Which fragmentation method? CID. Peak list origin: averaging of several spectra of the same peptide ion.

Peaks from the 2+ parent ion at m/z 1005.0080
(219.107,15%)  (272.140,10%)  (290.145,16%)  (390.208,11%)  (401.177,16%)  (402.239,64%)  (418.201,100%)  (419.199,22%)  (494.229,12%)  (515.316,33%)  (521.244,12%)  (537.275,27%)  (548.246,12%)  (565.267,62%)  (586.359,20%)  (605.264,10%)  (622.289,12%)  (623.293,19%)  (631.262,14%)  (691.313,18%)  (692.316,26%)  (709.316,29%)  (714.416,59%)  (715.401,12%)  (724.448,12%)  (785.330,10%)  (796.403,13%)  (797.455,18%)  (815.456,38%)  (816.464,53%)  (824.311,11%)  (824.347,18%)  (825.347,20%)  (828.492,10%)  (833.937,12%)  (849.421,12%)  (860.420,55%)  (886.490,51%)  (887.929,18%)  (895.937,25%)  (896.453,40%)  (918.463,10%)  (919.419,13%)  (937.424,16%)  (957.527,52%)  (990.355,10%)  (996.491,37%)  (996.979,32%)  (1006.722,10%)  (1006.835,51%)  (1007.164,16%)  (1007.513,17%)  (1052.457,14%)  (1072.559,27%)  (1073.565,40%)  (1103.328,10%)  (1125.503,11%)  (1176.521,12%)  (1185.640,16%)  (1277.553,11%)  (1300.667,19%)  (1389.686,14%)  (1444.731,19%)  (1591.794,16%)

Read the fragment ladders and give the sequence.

Neutral precursor mass: 2008.001 Da, from m/z 1005.0080 at charge 2+.

y series from the C-terminal end, starting value H2O + H+ (19.018):
y? 402.239: +383.221 = a gap, left open
y? 515.316: +113.077 = L/I
y? 586.359: +71.043 = A
y? 714.416: +128.057 = Q
y? 815.456: +101.040 = T
y? 886.490: +71.034 = A
y? 957.527: +71.037 = A
y? 1072.559: +115.032 = D
y? 1185.640: +113.081 = L/I
y? 1300.667: +115.027 = D
y? 1444.731: +144.064 = a mass that would fit G + S
y? 1591.794: +147.063 = F
MH+ - last y ion: 417.21 = a gap, left open

The b series goes from the N-terminus, and its starting value is a proton (1.007):
b2 219.107: +218.100 = a mass that would fit A + F
b3 290.145: +71.038 = A
b4 418.201: +128.056 = Q
b5 565.267: +147.066 = F
b6 622.289: +57.022 = G
b7 709.316: +87.027 = S
b8 824.347: +115.031 = D
b9 937.424: +113.077 = L/I
b10 1052.457: +115.033 = D

Partial sequence: <218.100>AQFGSDLDAATQAL<383.221>. I and L are not distinguished.

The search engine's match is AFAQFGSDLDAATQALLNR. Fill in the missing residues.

AF accounts for the 218.100 gap (calc. 218.106).
LNR accounts for the 383.221 gap (calc. 383.228).
Total: 2008.001 Da calculated, 2008.001 Da from the precursor.

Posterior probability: 99%
Ions assigned:
| m/z | ion |
|---|---|
| 418.201 | b4 |
| 402.239 | y3 |
| 565.267 | b5 |
| 714.416 | y6 |
| 860.420 | y16^2 |
| 957.527 | y9 |
| 886.490 | y8 |
| 896.453 | y17^2 M+1 |
| 815.456 | y7 |
| 996.491 | precursor-NH3^2 |
| 515.316 | y4 |
| 996.979 | precursor-NH3^2 M+1 |
| 709.316 | b7 |
| 537.275 | a5 |
| 1072.559 | y10 |
| 895.937 | y17^2 |
| 419.199 | b4 M+1 |
| 586.359 | y5 |
| 1444.731 | y14 |
| 1300.667 | y12 |
| 797.455 | y7-H2O |
| 824.347 | b8 |
| 691.313 | b7-H2O |
| 290.145 | b3 |
| 1185.640 | y11 |
| 401.177 | b4-NH3 |
| 1591.794 | y15 |
| 937.424 | b9 |
| 219.107 | b2 |
| 1052.457 | b10 |
| 796.403 | y15^2 |
| 919.419 | b9-H2O |
| 494.229 | internal FAQF |
| 548.246 | b5-NH3 |
| 622.289 | b6 |
| 1176.521 | b12-H2O |
| 390.208 | a4 |
| 1277.553 | b13-H2O |
| 605.264 | b6-NH3 |
| 272.140 | b3-H2O |